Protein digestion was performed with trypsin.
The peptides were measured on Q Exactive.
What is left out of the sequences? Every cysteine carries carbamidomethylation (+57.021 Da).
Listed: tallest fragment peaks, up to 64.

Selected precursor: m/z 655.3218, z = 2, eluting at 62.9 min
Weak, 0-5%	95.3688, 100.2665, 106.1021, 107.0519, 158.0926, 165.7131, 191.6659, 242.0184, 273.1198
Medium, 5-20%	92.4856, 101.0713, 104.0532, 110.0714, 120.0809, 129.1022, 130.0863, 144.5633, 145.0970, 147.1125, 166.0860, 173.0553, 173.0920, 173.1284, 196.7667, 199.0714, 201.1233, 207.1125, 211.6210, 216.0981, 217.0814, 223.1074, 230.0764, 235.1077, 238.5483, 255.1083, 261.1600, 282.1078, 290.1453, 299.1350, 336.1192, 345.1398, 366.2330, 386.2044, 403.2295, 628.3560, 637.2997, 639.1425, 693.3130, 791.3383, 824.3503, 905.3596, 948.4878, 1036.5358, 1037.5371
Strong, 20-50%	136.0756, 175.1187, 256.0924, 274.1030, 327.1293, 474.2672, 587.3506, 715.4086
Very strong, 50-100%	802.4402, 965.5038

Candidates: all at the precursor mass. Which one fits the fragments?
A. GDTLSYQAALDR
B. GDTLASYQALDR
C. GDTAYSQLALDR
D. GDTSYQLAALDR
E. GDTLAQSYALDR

(C)
Series b and y, matched ions: 7 for A, 7 for B, 12 for C, 7 for D and 7 for E.

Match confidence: near certain, 99%
Assigned peaks:
802.4402: y7
965.5038: y8
136.0756: immonium Y
256.0924: b3-H2O
175.1187: y1
327.1293: b4-H2O
587.3506: y5
474.2672: y4
274.1030: b3
715.4086: y6
345.1398: b4
403.2295: y3
101.0713: immonium Q
1037.5371: y9 13C
1036.5358: y9
145.0970: int. TA-CO
216.0981: int. SQ
199.0714: int. DT-H2O
173.0920: int. TA
173.0553: b2
207.1125: int. AY-CO
235.1077: int. AY
217.0814: int. DT
290.1453: y2
386.2044: y3-NH3
273.1198: y2-NH3
158.0926: y1-NH3